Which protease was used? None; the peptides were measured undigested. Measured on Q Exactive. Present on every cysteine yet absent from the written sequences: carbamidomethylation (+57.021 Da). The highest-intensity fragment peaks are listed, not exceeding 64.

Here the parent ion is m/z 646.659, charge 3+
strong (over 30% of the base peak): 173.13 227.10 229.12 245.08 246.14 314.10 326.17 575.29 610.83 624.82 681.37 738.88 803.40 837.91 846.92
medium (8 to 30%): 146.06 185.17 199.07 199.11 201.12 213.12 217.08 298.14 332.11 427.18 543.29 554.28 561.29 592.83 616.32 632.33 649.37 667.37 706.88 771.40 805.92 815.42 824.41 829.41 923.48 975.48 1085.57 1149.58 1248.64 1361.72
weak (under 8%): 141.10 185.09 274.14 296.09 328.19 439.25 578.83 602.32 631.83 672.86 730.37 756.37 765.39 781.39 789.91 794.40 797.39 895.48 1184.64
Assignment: VGTKRYM(+15.99)APEVLDESLN [very likely]
Chemical formula: C83H136N22O29S
Theoretical neutral mass: 1936.9564 Da
Bonds covered: 7 of 16
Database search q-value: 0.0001
Protein match: Bone morphogenetic protein receptor type-1A (Bmpr1a, P36895)
Protein's organism: Mus musculus
Neutral mass: 1936.955 Da
Stretches of unproven order: V1-A8, P9-E10, L16-N17
Matched peaks: 246.14 y2 +LN | 923.48 b8 | 1149.58 b10 +PE | 575.29 b10++ | 1248.64 b11 +V | 624.82 b11++ | 1361.72 b12 +L | 681.37 b12++ | 738.88 b13++ +D | 803.40 b14++ +E | 846.92 b15++ +S | 229.12 y2-NH3 | 1085.57 b10-CH4SO | 1184.64 b11-CH4SO | 730.37 b13-NH3++ | 794.40 b14-H2O++ | 837.91 b15-H2O++ | 895.48 a8 | 173.13 int. SL-CO | 199.07 int. ES-H2O | 199.11 int. PE-CO | 201.12 int. SL | 217.08 int. ES | 227.10 int. PE | 245.08 int. DE | 298.14 int. APE | 314.10 int. DES-H2O | 326.17 int. PEV | 328.19 int. VLD | 332.11 int. DES | 439.25 int. PEVL | 554.28 int. PEVLD